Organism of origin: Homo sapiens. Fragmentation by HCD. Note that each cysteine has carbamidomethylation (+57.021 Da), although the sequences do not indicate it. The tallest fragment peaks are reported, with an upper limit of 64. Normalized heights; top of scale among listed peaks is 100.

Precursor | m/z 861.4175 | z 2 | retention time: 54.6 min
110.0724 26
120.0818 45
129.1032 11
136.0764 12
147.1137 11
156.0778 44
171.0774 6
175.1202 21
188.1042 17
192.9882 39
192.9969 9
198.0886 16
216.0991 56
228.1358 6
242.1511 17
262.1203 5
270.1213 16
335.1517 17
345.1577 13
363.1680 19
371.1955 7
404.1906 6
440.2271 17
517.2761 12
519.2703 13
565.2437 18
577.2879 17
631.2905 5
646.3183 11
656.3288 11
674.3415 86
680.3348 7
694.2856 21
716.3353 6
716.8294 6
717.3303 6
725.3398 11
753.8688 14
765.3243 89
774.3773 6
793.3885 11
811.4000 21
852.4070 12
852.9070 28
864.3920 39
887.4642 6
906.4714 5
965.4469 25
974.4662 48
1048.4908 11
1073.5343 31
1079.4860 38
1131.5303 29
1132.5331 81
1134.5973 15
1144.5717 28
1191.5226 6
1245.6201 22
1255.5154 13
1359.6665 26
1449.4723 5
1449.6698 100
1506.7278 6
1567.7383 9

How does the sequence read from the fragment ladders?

Charge 2+ and m/z 861.4175 put the neutral mass of the precursor at 1720.820 Da.

y ladder (C-terminus first), start = water + proton (19.018):
y1 156.0778: +137.0600 = H
y2 270.1213: +114.0435 = N
y4 440.2271: +170.1058 = maybe A + V, or G + L/I; order not shown
y5 577.2879: +137.0608 = H
y6 674.3415: +97.0536 = P
y7 811.4000: +137.0585 = H
y8 974.4662: +163.0662 = Y
y9 1073.5343: +99.0681 = V
y10 1144.5717: +71.0374 = A
y11 1245.6201: +101.0484 = T
y12 1359.6665: +114.0464 = N
y13 1506.7278: +147.0613 = F
From the final y ion to the full peptide (MH+): 215.10 = maybe N + T, or Q + S; order not shown

b ladder (N-terminus first), start = proton (1.007):
b2 216.0991: +215.0918 = maybe N + T, or Q + S; order not shown
b3 363.1680: +147.0689 = F
b ion 1048.4908: +685.3228 = a gap, not read here

From these steps alone: [215.0918]FNTAVYHPH[170.1058]NH.

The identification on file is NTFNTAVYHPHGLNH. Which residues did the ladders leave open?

- NT: calculated 215.091, observed 215.0918
- GL: calculated 170.106, observed 170.1058
The whole peptide comes to 1720.807 Da, against 1720.820 measured.

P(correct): 0.99
Ion assignments:
156.08: y1 +H
270.12: y2 +N
440.23: y4 +GL
577.29: y5 +H
674.34: y6 +P
811.40: y7 +H
974.47: y8 +Y
1073.53: y9 +V
1144.57: y10 +A
1245.62: y11 +T
1359.67: y12 +N
680.33: y12++
1506.73: y13 +F
753.87: y13++
216.10: b2 +NT
363.17: b3 +F
1048.49: b9
198.09: b2-H2O
345.16: b3-H2O
631.29: b6-H2O
188.10: a2
852.41: precursor-H2O++
852.91: precursor-NH3++
228.14: internal LN
262.12: internal FN
519.27: internal PHGLN
110.07: immonium H
120.08: immonium F
136.08: immonium Y